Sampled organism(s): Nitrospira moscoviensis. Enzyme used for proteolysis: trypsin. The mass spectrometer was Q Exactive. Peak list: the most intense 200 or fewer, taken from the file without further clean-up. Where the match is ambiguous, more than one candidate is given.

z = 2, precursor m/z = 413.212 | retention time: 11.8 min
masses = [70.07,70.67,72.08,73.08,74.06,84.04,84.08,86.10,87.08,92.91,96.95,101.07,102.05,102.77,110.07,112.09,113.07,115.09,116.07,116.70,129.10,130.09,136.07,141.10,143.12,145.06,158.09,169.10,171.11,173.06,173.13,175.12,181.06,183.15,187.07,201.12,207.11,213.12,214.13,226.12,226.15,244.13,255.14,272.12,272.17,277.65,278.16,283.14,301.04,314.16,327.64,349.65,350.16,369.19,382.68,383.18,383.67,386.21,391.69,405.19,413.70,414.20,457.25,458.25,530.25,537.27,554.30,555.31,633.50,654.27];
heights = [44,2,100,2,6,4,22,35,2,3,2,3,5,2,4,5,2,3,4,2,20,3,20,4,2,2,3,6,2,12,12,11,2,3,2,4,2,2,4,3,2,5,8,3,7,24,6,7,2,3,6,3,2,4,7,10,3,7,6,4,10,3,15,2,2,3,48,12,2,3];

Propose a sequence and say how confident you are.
{"DGVPANPR": "99%"}

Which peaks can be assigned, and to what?
P immonium 70.07
V immonium 72.08
V immonium 13C 73.08
R-17 immonium 112.09
internal PA-28 141.10
a2 145.06
y1-17 158.09
internal PA 169.10
b2 173.06
y1 175.12
a3 244.13
y2-17 255.14
b3 272.12
y2 272.17
y5^2 277.65
y5^2 13C 278.16
internal PAN 283.14
y3-17 369.19
y3 386.21
y4 457.25
y4 13C 458.25
y5-17 537.27
y5 554.30
y5 13C 555.31